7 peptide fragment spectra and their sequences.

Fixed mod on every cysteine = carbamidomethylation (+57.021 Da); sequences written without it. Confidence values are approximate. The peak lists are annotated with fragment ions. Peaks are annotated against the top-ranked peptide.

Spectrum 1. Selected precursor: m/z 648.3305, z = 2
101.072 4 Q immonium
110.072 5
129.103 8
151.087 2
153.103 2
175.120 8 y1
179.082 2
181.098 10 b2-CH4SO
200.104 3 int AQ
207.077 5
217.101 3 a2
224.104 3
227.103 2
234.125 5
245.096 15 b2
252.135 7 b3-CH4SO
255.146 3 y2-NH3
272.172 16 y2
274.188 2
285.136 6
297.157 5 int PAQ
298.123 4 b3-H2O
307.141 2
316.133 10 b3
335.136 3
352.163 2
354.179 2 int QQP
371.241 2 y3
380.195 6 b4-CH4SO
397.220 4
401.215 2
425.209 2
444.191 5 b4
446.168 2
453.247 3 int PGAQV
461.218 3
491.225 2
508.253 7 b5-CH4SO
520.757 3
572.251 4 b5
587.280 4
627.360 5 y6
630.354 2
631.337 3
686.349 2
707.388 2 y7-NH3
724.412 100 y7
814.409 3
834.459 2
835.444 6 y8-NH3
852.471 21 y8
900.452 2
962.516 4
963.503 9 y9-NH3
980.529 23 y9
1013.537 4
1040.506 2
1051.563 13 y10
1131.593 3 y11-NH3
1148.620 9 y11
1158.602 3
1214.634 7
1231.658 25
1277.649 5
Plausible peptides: {"M(+15.99)PAQQPGAQVPR": "almost certain"}
Calculated mass: 1294.6452 Da
Explained intensity: 69%
Taxon: Streptomyces rimosus

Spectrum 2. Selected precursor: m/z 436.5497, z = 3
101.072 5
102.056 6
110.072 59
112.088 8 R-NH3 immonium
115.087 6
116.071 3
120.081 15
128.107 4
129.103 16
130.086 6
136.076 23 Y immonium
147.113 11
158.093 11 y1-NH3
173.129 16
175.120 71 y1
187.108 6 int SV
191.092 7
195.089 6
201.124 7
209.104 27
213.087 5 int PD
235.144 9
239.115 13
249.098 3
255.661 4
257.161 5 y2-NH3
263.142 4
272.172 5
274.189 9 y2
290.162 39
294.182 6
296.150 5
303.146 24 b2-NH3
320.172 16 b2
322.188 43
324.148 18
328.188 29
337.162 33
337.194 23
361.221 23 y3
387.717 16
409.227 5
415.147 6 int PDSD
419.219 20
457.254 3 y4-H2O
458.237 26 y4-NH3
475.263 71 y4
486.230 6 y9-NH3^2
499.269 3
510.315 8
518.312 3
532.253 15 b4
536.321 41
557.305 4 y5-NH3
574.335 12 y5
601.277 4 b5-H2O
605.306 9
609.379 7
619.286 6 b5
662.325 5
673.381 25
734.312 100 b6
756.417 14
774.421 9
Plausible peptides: {"YRPDSDVNSVR": "almost certain"}
Calculated mass: 1306.6266 Da
Explained intensity: 43%
Taxon: Streptomyces rimosus

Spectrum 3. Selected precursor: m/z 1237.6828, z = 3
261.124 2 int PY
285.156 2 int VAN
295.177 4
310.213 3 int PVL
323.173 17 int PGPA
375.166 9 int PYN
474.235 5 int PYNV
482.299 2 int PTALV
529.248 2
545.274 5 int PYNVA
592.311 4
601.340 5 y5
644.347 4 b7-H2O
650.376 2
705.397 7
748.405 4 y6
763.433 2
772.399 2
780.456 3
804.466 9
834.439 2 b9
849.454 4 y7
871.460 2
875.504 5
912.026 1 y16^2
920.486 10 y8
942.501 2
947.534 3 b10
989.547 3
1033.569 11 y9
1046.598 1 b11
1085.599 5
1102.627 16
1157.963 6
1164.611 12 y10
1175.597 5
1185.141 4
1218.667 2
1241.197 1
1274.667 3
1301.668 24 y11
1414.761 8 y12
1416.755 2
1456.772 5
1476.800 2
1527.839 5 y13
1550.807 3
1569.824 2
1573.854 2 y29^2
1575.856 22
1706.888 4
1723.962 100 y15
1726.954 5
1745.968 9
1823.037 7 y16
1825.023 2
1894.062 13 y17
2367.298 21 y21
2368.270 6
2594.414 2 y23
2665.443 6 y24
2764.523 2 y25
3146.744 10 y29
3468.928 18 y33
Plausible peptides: {"ELPGPAPTALVANLPYNVAVPVLLHMLATFPTIDR": "almost certain"}
Calculated mass: 3710.0270 Da
Explained intensity: 68%
Taxon: Streptomyces rimosus

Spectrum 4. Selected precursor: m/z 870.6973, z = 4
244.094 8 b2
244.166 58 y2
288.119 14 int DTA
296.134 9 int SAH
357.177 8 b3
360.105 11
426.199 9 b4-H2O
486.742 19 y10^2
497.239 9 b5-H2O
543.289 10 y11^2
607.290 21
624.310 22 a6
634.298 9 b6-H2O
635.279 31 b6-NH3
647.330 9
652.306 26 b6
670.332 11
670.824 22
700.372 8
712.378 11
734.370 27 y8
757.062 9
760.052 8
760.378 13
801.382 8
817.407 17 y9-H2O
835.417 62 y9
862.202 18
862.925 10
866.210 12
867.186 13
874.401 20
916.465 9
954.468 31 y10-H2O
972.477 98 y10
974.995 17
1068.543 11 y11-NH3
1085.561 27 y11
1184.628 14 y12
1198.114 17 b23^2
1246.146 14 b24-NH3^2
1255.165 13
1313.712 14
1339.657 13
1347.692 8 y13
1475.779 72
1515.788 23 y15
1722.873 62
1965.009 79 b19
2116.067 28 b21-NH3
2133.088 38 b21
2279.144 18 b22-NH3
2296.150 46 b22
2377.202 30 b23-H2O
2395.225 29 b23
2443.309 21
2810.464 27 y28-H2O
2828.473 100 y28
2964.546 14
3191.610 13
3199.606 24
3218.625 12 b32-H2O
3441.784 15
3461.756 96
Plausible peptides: {"QDLSAHPDTAPVTGLRPAHPAYVIHTSGSTGTPK": "highly likely"}
Calculated mass: 3478.7593 Da
Explained intensity: 63%
Taxon: Streptomyces rimosus

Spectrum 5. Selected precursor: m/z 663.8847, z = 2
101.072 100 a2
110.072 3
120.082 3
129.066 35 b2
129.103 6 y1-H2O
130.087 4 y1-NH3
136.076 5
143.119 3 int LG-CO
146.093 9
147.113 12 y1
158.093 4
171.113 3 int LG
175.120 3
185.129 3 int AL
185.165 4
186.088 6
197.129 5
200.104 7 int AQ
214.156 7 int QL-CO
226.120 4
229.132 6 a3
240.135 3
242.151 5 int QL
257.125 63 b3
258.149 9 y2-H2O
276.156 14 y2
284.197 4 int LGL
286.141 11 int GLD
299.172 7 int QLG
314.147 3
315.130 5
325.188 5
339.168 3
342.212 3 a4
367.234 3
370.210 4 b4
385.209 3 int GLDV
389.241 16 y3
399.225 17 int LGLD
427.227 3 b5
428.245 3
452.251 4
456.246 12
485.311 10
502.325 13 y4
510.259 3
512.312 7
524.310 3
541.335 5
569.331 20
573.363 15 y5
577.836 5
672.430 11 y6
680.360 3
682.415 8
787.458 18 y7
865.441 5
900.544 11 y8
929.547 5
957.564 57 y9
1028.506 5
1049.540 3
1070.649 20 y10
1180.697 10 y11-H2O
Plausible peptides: {"GAQLGLDVALIEK": "almost certain"}
Calculated mass: 1325.7555 Da
Explained intensity: 75%
Taxon: Streptomyces rimosus

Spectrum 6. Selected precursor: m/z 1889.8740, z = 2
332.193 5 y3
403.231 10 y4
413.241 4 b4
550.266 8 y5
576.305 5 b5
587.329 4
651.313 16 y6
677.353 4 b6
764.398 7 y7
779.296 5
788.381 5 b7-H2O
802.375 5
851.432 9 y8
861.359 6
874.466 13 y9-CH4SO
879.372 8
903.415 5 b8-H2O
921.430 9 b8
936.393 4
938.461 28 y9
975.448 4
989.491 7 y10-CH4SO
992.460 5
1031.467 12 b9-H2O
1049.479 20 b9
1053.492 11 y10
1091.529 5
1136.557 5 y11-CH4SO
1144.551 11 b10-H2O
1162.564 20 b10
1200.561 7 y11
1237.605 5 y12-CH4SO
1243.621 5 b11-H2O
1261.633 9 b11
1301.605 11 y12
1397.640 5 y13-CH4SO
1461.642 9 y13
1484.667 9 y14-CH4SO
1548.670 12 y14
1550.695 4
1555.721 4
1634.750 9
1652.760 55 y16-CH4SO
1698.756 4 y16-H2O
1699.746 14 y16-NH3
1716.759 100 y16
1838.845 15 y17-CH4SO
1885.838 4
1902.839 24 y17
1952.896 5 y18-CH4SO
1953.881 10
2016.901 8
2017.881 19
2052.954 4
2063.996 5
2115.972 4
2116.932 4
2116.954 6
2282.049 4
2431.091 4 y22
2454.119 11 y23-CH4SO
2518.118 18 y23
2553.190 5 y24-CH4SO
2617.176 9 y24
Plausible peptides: {"GILEYTEDQIVSSDIVNWPASCTFDSSLTM(+15.99)AQGK": "almost certain"}
Calculated mass: 3777.7390 Da
Explained intensity: 81%
Taxon: Streptomyces rimosus

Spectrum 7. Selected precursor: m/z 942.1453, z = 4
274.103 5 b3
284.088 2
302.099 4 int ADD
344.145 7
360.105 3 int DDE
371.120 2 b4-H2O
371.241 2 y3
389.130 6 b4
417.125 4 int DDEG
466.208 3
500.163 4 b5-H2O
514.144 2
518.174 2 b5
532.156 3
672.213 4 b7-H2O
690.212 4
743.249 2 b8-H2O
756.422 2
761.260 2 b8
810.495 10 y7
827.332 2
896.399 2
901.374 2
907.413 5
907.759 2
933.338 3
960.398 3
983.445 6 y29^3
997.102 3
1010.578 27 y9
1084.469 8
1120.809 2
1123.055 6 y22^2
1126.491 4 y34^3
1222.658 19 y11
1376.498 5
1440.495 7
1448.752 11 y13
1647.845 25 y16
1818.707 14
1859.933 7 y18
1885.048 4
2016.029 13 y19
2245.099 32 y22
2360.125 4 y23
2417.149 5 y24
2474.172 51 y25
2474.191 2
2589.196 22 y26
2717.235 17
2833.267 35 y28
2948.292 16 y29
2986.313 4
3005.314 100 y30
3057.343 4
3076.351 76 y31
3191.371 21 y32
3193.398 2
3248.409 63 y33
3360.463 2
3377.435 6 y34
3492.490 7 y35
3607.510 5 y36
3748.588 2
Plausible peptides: {"SADDEGDAGDDEDGGDGGDRPDAGAPEPDAESPVRPVR": "almost certain"}
Calculated mass: 3764.5542 Da
Explained intensity: 84%
Taxon: Streptomyces rimosus

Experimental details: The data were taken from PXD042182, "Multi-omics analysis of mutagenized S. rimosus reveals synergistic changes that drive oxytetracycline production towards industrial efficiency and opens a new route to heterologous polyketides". The specimen is from Streptomyces rimosus subsp. rimosus. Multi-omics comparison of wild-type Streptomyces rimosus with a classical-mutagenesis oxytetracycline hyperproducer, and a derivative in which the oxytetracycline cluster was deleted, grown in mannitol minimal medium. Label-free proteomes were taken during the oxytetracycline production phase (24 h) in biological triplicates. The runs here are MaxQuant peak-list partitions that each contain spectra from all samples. The peptides come from proteins digested with trypsin. Data acquired on Q Exactive HF. The peak lists were processed by MaxQuant, which moves fragments of known charge to their 1+ m/z.